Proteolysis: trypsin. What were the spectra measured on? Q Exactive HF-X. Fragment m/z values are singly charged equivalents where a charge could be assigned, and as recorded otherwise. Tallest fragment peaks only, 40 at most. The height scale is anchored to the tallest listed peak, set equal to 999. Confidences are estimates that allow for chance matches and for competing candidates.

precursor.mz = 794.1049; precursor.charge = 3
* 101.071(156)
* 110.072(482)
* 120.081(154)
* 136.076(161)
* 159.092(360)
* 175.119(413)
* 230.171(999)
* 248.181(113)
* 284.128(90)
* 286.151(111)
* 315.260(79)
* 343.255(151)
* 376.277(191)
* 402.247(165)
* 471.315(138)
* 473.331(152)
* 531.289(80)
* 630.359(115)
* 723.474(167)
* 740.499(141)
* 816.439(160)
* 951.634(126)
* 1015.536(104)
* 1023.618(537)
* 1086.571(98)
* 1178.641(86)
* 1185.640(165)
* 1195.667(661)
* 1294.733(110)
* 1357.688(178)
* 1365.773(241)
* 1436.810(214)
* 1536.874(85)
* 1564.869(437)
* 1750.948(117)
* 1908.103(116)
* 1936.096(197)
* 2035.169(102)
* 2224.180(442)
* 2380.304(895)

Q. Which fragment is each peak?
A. 101.071 imm(Q); 159.092 imm(W); 175.119 y1; 230.171 whole tag; 284.128 int. PAD; 286.151 y2-NH3; 315.260 a1; 343.255 b1; 402.247 y3; 471.315 b2; 531.289 y4; 630.359 y5; 723.474 b4-NH3; 740.499 b4; 816.439 y6; 1015.536 y8; 1023.618 b7; 1086.571 y9; 1178.641 b9-NH3; 1185.640 y10; 1195.667 b9; 1294.733 b10; 1357.688 y12; 1365.773 b11; 1436.810 b12; 1536.874 a13; 1564.869 b13; 1750.948 b14; 2380.304 precursor

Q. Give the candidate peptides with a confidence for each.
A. [+229.1629]-LQIRPADGDVAAQWVEVQR [99%]

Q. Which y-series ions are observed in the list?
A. y1, y3, y4, y5, y6, y8, y9, y10 and y12.

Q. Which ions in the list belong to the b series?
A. b1, b2, b4, b7, b9, b10, b11, b12, b13 and b14.

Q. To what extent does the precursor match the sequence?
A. Expected m/z 794.1027; deviation +2.8 ppm.